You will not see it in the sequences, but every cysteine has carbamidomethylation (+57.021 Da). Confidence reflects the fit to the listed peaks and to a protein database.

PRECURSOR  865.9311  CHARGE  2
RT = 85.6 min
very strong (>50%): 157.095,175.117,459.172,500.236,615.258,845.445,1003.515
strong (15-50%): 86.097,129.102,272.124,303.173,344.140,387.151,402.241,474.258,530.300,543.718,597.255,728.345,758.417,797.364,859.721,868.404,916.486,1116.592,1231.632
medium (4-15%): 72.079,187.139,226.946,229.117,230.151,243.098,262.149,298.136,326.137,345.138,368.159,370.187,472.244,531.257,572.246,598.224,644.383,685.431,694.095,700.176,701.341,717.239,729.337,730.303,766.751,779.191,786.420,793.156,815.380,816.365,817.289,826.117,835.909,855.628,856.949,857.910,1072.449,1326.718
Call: [Carbamyl]-LDDLDLSASDLQVQR, probability 0.85
Elemental formula: C71H119N21O29 | Theoretical neutral mass: 1729.8483 Da | Observed mass: 1729.848 Da | Residues whose order the peaks leave open: D10-L11
Peak assignments:
| m/z | ion |
|---|---|
| 72.079 | immonium V |
| 86.097 | immonium L/I |
| 129.102 | a1+ |
| 157.095 | b1+ |
| 175.117 | y1+ |
| 229.117 | int. DL |
| 272.124 | b2+ |
| 303.173 | y2+ |
| 387.151 | b3+ |
| 402.241 | y3+ |
| 459.172 | int. DDLD |
| 500.236 | b4+ |
| 530.300 | y4+ |
| 597.255 | b5-H2O+ |
| 615.258 | b5+ |
| 728.345 | b6+ |
| 758.417 | y6+ |
| 797.364 | b7-H2O+ |
| 815.380 | b7+ |
| 845.445 | y7+ |
| 868.404 | b8-H2O+ |
| 916.486 | y8+ |
| 1003.515 | y9+ |
| 1116.592 | y10+ |
| 1231.632 | y11+ |
| 1326.718 | y12-H2O+ |

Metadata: The sample analysed here came from Haloferax mediterranei ATCC 33500. Sample conditions: strain: R-4 (ATCC 33500); material: membrane fraction (detergent micelles); genotype: wild type; treatment: anaerobic with 50 mM nitrate (denitrifying); time: 6 days anaerobic incubation; medium: 20% salt water with 0.5% yeast extract; extract: Triton X-100 solubilised membrane proteins; method: reversed-phase peptide LC, positive ESI QTOF, Auto MS/MS. Proteins were subjected to digestion with trypsin. MS2 fragmentation method: CID.